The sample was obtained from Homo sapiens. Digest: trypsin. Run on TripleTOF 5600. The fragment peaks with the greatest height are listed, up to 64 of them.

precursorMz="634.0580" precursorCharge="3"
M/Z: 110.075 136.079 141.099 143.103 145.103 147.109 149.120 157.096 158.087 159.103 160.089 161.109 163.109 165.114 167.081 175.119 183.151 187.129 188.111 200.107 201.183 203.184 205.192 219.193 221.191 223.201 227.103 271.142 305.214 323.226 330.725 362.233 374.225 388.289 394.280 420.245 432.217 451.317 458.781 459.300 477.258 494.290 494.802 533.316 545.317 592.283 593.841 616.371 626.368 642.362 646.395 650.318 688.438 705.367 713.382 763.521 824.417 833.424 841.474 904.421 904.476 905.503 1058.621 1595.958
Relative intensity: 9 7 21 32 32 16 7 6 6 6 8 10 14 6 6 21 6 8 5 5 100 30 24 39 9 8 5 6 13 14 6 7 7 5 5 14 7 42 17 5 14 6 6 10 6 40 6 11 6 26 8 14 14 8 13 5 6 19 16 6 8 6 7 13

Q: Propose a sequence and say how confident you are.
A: (+304.21)-GDDLQAIK(+304.21)K(+304.21)
Match probability: 99%

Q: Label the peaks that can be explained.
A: y1 at 451.317, b1 at 362.233, b2 at 477.258, b3 at 592.283, b4 at 705.367, b5 at 833.424, b6 at 904.476

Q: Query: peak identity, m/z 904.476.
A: The ion b6 gives the peak at m/z 904.476; it corresponds to the first 6 residues (GDDLQA), charge 1+.